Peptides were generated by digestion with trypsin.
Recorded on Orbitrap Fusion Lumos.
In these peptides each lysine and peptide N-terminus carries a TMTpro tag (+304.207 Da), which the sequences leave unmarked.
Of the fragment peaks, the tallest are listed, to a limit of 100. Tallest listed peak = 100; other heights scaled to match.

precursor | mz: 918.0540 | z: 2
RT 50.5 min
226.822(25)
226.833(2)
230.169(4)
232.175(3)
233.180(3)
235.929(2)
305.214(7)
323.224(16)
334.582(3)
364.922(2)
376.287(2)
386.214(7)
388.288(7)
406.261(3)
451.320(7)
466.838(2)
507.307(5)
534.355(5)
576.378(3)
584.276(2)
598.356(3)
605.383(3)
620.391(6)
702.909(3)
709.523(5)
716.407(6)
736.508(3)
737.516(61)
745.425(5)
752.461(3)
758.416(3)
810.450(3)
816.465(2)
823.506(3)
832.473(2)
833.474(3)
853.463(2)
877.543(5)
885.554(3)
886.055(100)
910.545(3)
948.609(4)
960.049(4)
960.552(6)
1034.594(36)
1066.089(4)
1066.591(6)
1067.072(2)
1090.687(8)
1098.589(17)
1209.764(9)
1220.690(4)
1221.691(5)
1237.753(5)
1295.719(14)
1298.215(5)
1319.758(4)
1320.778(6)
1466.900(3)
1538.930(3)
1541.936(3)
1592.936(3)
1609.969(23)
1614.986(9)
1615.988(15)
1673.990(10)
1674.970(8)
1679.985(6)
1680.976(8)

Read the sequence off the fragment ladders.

The precursor m/z of 918.0540 at charge 2+ translates to a neutral mass of 1834.093 Da.

The y series is read from the C-terminus and starts from water plus a proton (19.018):
y1 451.320: +432.302 = K(+304.21)
y2 598.356: +147.036 = M(+15.99)
y3 745.425: +147.069 = F
y4 816.465: +71.040 = A
y(n) 1098.589: +282.124 = an unread stretch
Delta (MH+ - last y): 736.51 = K(+304.21) with the terminal +304.21

b-ion series, N-terminus onward, starting at 1.007 (a proton):
b1 737.516: +736.509 = K(+304.21) with the terminal +304.21
b3 948.609: +211.093 = possibly N + P (order not shown)
b5 1090.687: +142.078 = a mass that would fit A + A
b6 1237.753: +147.066 = F
Subtract the last b ion from the whole peptide (MH+, less water): 579.34 = possibly K(+304.21) + M(+15.99) (order not shown)

From b 948.609, y 816.465 and the neutral mass: 71.03 = A

Sequence with mass gaps: K(211.093 Da)AAFM[+15.9949]K.

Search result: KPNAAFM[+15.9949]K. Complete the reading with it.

Gap 211.093 -> PN (211.096)
Peptide mass: 1834.096 Da (calculated).

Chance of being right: 99%
Interpreted peaks: 305.214 -> intact tag, 451.320 -> y1, 534.355 -> y2-CH4SO, 598.356 -> y2, 709.523 -> a1, 737.516 -> b1, 745.425 -> y3, 752.461 -> y4-CH4SO, 816.465 -> y4, 886.055 -> precursor-CH4SO²⁺, 948.609 -> b3, 1034.594 -> y7-CH4SO, 1090.687 -> b5, 1098.589 -> y7, 1209.764 -> a6, 1237.753 -> b6